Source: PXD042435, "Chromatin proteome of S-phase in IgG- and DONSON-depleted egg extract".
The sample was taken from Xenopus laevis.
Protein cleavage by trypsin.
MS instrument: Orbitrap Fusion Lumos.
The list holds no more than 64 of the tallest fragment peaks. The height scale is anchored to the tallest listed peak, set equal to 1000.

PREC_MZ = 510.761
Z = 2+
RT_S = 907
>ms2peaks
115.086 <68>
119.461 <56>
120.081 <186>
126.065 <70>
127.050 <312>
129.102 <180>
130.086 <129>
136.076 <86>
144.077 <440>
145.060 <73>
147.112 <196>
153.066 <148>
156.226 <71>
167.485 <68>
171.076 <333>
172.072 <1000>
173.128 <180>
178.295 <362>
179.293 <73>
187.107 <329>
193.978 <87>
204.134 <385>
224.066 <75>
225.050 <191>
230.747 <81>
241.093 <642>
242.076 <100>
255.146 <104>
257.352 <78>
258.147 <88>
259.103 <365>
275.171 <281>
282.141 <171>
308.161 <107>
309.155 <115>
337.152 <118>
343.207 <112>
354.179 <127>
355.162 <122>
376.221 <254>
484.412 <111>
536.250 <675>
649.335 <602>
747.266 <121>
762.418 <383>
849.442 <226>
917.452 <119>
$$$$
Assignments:
mz,ion
147.112,y1 +K
204.134,y2 +G
275.171,y3 +A
376.221,y4 +T
536.250,y5 +C[+57.0215]
649.335,y6 +I
762.418,y7 +L
849.442,y8 +S
172.072,b2 +NG
259.103,b3 +S
129.102,y1-H2O
130.086,y1-NH3
187.107,y2-NH3
258.147,y3-NH3
241.093,b3-H2O
242.076,b3-NH3
354.179,b4-H2O
355.162,b4-NH3
144.077,a2
127.050,GS-H2O internal
145.060,GS internal
Ranked matches:
1. NGSLIC[+57.0215]TAGK (prob. 99%)
Share of listed intensity explained: 68% | Cleavages seen: 8 of 9 | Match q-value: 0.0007 | Source protein: Coronin (coro1c.S, Q9PWG8) | Residues: 185-194 | Observed mass: 1019.507 Da